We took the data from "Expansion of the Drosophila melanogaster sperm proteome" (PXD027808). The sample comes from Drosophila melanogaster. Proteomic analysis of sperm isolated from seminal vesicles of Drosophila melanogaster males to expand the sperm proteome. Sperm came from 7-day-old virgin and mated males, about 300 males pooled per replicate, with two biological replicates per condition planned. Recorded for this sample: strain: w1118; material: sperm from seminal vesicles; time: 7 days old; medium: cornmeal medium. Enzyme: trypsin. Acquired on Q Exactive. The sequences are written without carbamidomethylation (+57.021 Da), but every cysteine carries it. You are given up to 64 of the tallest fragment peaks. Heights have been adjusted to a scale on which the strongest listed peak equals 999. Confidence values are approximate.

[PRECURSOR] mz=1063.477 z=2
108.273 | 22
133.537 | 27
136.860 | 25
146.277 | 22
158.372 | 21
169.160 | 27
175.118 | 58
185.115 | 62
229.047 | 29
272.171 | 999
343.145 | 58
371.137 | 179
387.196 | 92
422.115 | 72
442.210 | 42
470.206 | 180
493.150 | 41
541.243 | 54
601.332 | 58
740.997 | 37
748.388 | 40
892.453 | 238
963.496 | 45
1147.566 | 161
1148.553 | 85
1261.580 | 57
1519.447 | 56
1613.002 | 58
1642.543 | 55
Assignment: CNIVACM(ox)NPSAGSFTIDPR, highly likely, 90%
Modified residues: oxidation on M7
Molecular formula: C87H140N26O30S3
Matched intensity: 77%
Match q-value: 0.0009
Stretches of unproven order: C1-N8, P9-S10, G12-S13, T15-I16
Annotated peaks: 175.118 = y1, 272.171 = y2, 387.196 = y3, 601.332 = y5, 748.388 = y6, 892.453 = y8, 963.496 = y9, 1147.566 = y11, 371.137 = b3-NH3, 470.206 = b4-NH3, 541.243 = b5-NH3, 422.115 = int CM(ox)N, 493.150 = int ACM(ox)N